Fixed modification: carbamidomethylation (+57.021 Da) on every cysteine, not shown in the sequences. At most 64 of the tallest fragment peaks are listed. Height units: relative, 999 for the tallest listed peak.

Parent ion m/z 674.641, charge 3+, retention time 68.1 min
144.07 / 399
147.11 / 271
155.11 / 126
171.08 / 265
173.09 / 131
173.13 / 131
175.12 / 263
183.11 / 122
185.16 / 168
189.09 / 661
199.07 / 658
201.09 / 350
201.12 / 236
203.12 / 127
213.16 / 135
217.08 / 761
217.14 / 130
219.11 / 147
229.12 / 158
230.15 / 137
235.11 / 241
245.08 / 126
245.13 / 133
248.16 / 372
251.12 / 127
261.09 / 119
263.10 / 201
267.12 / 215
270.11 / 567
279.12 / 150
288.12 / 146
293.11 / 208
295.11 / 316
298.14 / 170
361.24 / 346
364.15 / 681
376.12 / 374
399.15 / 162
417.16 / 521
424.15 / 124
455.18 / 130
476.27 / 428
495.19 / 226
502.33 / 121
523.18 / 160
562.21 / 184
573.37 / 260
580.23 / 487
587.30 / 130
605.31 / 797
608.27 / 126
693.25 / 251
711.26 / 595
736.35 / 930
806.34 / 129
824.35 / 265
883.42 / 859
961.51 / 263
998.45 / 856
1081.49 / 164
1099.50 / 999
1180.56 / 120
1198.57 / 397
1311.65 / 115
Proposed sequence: DTAEYMIVTDFMEDLTK (99%)
Elemental formula: C88H136N18O32S2 | Monoisotopic mass: 2020.9009 Da | Matched intensity: 88% | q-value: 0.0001 | From protein: PpiC-type peptidyl-prolyl cis-trans isomerase (Cthe_0555, A3DCW2) | Taxon: Acetivibrio thermocellus | Order not shown by the fragments: D1-T2
Ion assignments: 1099.50: y9; 736.35: y6; 883.42: y7; 998.45: y8; 605.31: y5; 217.08: b2; 364.15: internal AEY; 189.09: a2; 199.07: b2-H2O; 711.26: b6; 270.11: b3-H2O; 417.16: b4; 580.23: b5; 476.27: y4; 1198.57: y10; 376.12: internal MED; 248.16: y2; 201.09: internal AE; 361.24: y3; 295.11: internal YM; 147.11: y1; 824.35: b7; 693.25: b6-H2O; 235.11: internal DF-CO; 201.12: internal VT; 495.19: internal AEYM; 267.12: internal YM-CO; 293.11: internal EY; 263.10: internal DF; 562.21: b5-H2O; 185.16: internal IV-CO; 1081.49: y9-H2O; 399.15: b4-H2O; 523.18: internal DFME; 229.12: internal DL; 279.12: internal FM; 288.12: b3; 230.15: y2-H2O; 213.16: internal IV; 245.13: internal MI; 173.13: internal VT-CO; 173.09: internal TA; 587.30: y5-H2O; 217.14: internal MI-CO; 806.34: b7-H2O; 251.12: internal FM-CO; 245.08: internal ED; 424.15: internal EYM; 183.11: internal VT-H2O; 1180.56: y10-H2O; 261.09: internal ME; 1311.65: y11

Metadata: Experimental condition: organism: SEM1b microbial consortium (Ruminiclostridium thermocellum, Coprothermobacter proteolyticus, Methanothermobacter thermautotrophicus and others); material: cells from culture; medium: spruce cellulose medium; time: 18 h. Digestion was done with trypsin. Acquired on Q Exactive with HCD.